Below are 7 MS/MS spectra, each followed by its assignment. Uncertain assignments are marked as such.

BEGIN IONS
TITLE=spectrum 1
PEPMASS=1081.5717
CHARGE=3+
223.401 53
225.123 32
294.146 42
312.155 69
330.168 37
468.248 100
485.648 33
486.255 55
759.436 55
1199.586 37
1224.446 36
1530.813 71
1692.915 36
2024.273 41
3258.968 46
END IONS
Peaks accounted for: 759.436 -> y6 | 1530.813 -> y13 | 330.168 -> b3 | 486.255 -> b5 | 225.123 -> b2-H2O | 312.155 -> b3-H2O | 468.248 -> b5-H2O
Candidate: ELSVGISEAIALADETLSNNEITINQLKEK
P(correct): 0.60
Alternatives: none of these 0.40
Neutral mass: 3241.693 Da

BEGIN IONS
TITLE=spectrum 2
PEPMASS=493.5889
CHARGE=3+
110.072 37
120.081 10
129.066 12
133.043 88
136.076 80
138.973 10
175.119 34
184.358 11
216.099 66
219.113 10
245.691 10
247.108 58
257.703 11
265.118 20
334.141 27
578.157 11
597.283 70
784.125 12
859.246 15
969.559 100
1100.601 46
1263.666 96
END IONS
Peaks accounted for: 175.119 -> y1 | 969.559 -> y8 | 1100.601 -> y9 | 1263.666 -> y10 | 216.099 -> b2 | 110.072 -> imm. H | 136.076 -> imm. Y
Candidate: TNYMSTISHLRR
P(correct): 0.90
Matched intensity: 55%
Backbone bonds with an ion: 4 of 11
Neutral mass: 1477.745 Da

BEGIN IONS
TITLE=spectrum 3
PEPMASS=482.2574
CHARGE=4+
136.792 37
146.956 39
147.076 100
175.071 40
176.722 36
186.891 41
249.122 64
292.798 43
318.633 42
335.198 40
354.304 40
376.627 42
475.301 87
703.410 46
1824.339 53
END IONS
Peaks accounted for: 475.301 -> y4 | 703.410 -> y6 | 175.071 -> b2 | 147.076 -> a2
Candidate: SSPSALHFIDPADIATRK
P(correct): 0.60
Alternatives: none of these 0.40
Neutral mass: 1925.000 Da

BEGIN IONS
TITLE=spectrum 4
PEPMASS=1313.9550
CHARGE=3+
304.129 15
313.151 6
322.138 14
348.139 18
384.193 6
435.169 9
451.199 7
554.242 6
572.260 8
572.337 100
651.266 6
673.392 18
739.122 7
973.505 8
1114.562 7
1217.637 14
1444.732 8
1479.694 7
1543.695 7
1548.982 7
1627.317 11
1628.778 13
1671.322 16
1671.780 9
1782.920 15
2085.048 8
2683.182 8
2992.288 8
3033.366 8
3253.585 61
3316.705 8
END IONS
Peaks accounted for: 572.337 -> y5 | 673.392 -> y6 | 973.505 -> y8 | 1217.637 -> y10 | 2085.048 -> y19 | 3253.585 -> y32 | 1627.317 -> y32++ | 348.139 -> b3-H2O | 435.169 -> b4-H2O | 304.129 -> SFS-H2O internal | 313.151 -> PSQ internal | 322.138 -> SFS internal
Candidate: MSFSFSPAGAAGEQTSGEISTDTGGIHVLMNWTPSQLK
P(correct): 0.60
Alternatives: none of these 0.40
Neutral mass: 3938.843 Da

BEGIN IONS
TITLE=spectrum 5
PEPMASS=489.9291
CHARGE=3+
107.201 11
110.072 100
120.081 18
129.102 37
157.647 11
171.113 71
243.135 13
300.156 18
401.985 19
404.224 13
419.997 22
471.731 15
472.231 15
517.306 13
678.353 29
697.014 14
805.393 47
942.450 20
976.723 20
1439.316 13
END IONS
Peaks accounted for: 404.224 -> y4 | 517.306 -> y5 | 805.393 -> y7 | 942.450 -> y8 | 471.731 -> y8++ | 171.113 -> b2 | 243.135 -> LE internal | 300.156 -> GLE internal | 110.072 -> imm. H | 472.231 -> y8++ iso1
Candidate: IGLEIHC(cam)QLTGAR
P(correct): 0.90
Matched intensity: 63%
Backbone bonds with an ion: 5 of 12
Neutral mass: 1466.765 Da

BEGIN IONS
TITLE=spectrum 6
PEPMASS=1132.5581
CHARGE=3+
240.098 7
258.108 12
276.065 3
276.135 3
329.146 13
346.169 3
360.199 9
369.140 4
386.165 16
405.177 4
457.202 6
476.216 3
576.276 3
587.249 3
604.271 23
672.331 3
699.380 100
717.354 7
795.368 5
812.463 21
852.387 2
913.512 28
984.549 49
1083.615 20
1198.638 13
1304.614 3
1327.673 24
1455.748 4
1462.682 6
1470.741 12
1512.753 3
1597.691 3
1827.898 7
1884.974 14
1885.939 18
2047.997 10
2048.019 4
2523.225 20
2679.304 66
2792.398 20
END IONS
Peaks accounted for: 360.199 -> y3 | 699.380 -> y6 | 812.463 -> y7 | 913.512 -> y8 | 984.549 -> y9 | 1083.615 -> y10 | 1198.638 -> y11 | 1327.673 -> y12 | 1455.748 -> y13 | 2048.019 -> y18 | 2523.225 -> y22 | 2679.304 -> y24 | 2792.398 -> y25 | 329.146 -> b3 | 457.202 -> b4 | 604.271 -> b5 | 717.354 -> b6 | 587.249 -> b5-NH3 | 576.276 -> a5 | 240.098 -> QE-H2O internal | 258.108 -> QE internal | 276.135 -> QF internal | 386.165 -> QEQ internal | 405.177 -> EQF internal | 476.216 -> DMTK internal
Candidate: AQEQFIGVDMTKYGPFQQEDVATLPLENAR
P(correct): 0.99
Matched intensity: 83%
Backbone bonds with an ion: 15 of 29
Neutral mass: 3394.652 Da

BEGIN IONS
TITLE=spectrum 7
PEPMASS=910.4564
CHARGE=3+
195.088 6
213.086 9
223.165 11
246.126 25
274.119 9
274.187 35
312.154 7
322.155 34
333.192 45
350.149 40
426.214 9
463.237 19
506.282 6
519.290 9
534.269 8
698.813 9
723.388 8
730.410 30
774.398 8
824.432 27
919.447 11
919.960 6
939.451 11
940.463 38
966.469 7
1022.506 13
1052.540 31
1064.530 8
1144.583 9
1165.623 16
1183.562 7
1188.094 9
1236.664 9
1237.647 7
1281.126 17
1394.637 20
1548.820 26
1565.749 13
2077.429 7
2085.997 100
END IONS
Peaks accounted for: 333.192 -> y2 | 519.290 -> y4 | 723.388 -> y6 | 824.432 -> y7 | 939.451 -> y8 | 1052.540 -> y9 | 1165.623 -> y10 | 1236.664 -> y11 | 774.398 -> y14++ | 1394.637 -> b12 | 426.214 -> b4-H2O | 312.154 -> PDV internal | 350.149 -> HPD internal
Candidate: VAWSIMYHGHPDVALLDTGFSVWK
P(correct): 0.90
Matched intensity: 33%
Backbone bonds with an ion: 10 of 23
Neutral mass: 2728.347 Da

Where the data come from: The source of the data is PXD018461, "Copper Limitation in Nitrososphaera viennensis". The sample under study is from Nitrososphaera viennensis EN76. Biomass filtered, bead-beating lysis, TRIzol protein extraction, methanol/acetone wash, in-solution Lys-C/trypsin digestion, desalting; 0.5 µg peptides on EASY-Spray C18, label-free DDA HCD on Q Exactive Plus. Protease used: trypsin. Instrument of acquisition: Q Exactive Plus. Where isotope peaks gave a fragment's charge, it was converted to its singly charged m/z.